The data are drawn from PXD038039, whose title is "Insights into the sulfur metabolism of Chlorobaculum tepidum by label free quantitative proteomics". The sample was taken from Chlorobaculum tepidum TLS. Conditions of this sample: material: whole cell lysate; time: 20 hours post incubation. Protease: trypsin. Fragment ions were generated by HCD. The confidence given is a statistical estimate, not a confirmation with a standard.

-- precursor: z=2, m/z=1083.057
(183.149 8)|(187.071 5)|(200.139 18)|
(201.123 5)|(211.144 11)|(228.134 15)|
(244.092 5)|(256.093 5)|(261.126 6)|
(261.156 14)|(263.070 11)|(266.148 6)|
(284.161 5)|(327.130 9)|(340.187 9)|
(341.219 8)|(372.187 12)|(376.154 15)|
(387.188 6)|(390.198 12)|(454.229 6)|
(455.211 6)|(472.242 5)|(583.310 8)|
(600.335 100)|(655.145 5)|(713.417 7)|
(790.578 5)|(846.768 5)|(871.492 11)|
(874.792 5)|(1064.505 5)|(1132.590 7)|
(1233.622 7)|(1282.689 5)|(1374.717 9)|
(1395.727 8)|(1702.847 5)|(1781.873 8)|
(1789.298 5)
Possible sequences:
- ADGTLSFVELNFGTIPLENK | fairly high
Elemental formula: C98H153N23O32 | Calculated monoisotopic mass: 2164.1052 Da | Explained intensity: 68% | Backbone bonds with an ion: 9 of 19 | Protein: histidine kinase (CT0531, Q8KF01) | Position in protein: 111-130 | Observed mass: 2164.099 Da
Peak annotations:
- 261.16: y_2
- 390.20: y_3
- 600.34: y_5
- 713.42: y_6
- 871.49: y_8
- 1132.59: y_10
- 1374.72: y_12
- 187.07: b_2
- 244.09: b_3
- 372.19: y_3-18
- 583.31: y_5-17
- 327.13: b_4-18
- 183.15: int(IP-28)
- 200.14: int(LN-28)
- 201.12: int(LS)
- 211.14: int(IP)
- 228.13: int(LN)
- 340.19: int(PLE)
- 387.19: int(DGTL)
- 454.23: int(PLEN)